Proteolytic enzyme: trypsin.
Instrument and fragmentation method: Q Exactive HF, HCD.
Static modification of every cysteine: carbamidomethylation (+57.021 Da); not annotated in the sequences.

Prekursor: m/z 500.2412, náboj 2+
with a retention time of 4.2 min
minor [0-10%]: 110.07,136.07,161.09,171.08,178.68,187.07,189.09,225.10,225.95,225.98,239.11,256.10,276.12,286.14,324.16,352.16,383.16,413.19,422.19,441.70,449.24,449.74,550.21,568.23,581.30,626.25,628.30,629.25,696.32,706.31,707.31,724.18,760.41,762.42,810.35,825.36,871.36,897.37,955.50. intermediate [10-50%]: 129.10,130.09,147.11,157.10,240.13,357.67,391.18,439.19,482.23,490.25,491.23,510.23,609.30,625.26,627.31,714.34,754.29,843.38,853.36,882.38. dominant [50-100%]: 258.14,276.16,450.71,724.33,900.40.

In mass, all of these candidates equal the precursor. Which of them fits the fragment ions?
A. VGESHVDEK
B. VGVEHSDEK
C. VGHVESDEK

VGESHVDEK, option A. Match counts for b and y ions: 16 for A, 11 for B and 12 for C.

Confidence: 99%
Peak annotations: 900.40 -> y8, 450.71 -> y8++, 258.14 -> a3, 724.33 -> b7, 276.16 -> y2, 129.10 -> a2, 714.34 -> y6, 147.11 -> y1, 157.10 -> b2, 510.23 -> b5, 843.38 -> y7, 627.31 -> y5, 130.09 -> y1-NH3, 609.30 -> b6, 490.25 -> y4, 439.19 -> int(SHVD), 491.23 -> parent-H2O++, 357.67 -> y6++, 391.18 -> y3, 413.19 -> y7-H2O++, 422.19 -> y7++, 187.07 -> int(GE), 110.07 -> immonium H, 696.32 -> y6-H2O, 581.30 -> a6, 706.31 -> b7-H2O, 286.14 -> b3, 225.10 -> int(SH), 441.70 -> y8-H2O++